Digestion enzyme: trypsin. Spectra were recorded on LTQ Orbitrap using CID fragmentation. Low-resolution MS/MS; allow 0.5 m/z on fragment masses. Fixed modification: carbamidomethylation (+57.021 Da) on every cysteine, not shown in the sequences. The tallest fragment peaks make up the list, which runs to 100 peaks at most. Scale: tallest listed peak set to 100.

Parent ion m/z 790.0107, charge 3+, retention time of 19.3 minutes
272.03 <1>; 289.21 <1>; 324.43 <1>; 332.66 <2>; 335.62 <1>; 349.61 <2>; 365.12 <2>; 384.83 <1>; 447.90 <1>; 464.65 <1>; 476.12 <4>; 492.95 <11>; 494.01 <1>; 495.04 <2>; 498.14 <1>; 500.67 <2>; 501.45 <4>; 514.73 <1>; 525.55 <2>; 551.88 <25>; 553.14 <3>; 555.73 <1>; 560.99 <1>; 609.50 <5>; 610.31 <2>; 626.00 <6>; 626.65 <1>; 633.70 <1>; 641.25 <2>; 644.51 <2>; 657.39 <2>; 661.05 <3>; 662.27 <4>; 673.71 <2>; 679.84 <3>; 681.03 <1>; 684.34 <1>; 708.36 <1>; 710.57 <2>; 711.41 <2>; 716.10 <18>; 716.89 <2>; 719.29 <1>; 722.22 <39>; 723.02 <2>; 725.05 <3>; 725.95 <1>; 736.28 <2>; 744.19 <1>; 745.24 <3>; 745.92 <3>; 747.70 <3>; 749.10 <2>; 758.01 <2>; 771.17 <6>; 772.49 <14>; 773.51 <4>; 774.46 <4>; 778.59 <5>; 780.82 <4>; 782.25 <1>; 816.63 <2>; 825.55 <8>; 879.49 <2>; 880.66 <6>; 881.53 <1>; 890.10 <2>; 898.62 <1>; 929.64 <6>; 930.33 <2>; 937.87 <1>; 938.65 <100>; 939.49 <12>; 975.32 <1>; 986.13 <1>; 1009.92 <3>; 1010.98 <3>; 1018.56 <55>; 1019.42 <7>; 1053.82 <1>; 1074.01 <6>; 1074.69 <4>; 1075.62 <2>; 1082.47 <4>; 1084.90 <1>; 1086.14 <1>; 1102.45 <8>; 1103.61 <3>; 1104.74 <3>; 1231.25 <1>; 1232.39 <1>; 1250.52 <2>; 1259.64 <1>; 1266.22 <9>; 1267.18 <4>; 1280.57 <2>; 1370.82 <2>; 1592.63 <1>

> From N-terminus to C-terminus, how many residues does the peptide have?
It contains 20 residues.

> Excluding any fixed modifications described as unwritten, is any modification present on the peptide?
No, none to report.

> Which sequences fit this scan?
GFQCPECGNTDPQTCDVVKR
Match confidence: 99%
Other contenders: none close

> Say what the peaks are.
  938.65 y16++
  1018.56 y17++
  722.22 y18+++
  551.88 y9++
  492.95 b4
  1266.22 b11
  825.55 y14++
  1102.45 y9
  626.00 y16+++
  609.50 y10++
  1082.47 y18++
  1267.18 b11 isotope
  476.12 b4-NH3
  1103.61 y9 isotope
  745.24 y13++
  494.01 b4 isotope

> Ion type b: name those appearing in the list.
b4 and b11.

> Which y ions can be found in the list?
y9, y10, y13, y14, y16, y17 and y18.

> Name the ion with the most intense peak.
m/z 938.65 is labelled y16++, which refers to the last 16 residues (PECGNTDPQTCDVVKR), charge 2+.